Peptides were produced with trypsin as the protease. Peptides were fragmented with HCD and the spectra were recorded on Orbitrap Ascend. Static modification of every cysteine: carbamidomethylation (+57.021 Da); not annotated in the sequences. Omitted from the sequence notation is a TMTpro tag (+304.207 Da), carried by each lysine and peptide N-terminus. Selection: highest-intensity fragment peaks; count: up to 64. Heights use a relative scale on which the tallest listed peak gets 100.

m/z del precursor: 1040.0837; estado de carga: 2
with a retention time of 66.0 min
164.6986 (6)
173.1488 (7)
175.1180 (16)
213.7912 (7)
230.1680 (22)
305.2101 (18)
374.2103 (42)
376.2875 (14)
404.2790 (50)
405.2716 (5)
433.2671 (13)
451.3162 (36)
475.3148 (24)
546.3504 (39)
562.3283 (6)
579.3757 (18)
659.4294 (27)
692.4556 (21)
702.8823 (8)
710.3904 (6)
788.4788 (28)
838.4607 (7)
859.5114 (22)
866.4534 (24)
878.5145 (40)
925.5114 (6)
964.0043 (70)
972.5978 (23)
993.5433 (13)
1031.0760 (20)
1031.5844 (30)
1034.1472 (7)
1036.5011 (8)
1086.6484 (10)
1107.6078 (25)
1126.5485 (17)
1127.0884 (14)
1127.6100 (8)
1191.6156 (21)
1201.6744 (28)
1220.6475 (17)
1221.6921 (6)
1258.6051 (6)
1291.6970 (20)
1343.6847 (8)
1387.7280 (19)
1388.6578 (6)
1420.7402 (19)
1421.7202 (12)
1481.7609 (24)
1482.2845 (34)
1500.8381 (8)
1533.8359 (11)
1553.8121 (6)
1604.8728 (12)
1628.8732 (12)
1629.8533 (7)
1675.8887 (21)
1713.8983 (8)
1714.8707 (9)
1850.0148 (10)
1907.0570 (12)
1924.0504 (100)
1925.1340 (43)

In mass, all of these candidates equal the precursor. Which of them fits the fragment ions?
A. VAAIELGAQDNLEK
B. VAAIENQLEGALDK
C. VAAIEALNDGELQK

Answer: C

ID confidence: 90%
Peak annotations: 451.32 y1 +K; 579.38 y2 +Q; 692.46 y3 +L; 878.51 y5 +GE; 993.54 y6 +D; 1107.61 y7 +N; 1220.65 y8 +L; 1291.70 y9 +A; 1420.74 y10 +E; 1533.84 y11 +I; 1604.87 y12 +A; 1675.89 y13 +A; 838.46 y13++; 404.28 b1 +V; 475.31 b2 +A; 546.35 b3 +A; 659.43 b4 +I; 788.48 b5 +E; 859.51 b6 +A; 972.60 b7 +L; 1086.65 b8 +N; 1201.67 b9 +D; 1387.73 b11 +GE; 1500.84 b12 +L; 1628.87 b13 +Q; 376.29 a1; 1031.08 prec-H2O++; 1031.58 prec-NH3++; 305.21 intact tag